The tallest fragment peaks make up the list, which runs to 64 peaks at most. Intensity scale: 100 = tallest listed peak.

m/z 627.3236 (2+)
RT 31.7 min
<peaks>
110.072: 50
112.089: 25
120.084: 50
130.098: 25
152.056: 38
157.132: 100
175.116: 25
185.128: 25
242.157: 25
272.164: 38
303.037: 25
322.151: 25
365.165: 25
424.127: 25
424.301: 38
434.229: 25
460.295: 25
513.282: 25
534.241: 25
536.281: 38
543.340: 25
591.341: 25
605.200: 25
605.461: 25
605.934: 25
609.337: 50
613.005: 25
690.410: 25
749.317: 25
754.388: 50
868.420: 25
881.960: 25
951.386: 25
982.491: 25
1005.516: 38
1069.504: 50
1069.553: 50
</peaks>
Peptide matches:
* AISNNFATLM(+15.99)R | 99%
Modifications: oxidation on M10; Precursor mass error: +7.4 ppm; Intensity explained: 42%; Stretches of unproven order: A1-I2, F6-A7, T8-L9
Marked peaks: 175.116 is y1; 322.151 is y2; 536.281 is y4; 754.388 is y6; 868.420 is y7; 982.491 is y8; 1069.504 is y9; 185.128 is b2; 272.164 is b3; 1005.516 is y9-CH4SO; 157.132 is a2; 112.089 is immonium R-NH3; 120.084 is immonium F

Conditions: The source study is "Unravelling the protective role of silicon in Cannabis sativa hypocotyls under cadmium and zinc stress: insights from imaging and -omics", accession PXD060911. This one is from Cannabis sativa. Sample details: material: hypocotyl; treatment: control. Enzymatic digestion was performed using trypsin. Instrument = TripleTOF 6600; fragmentation = CID.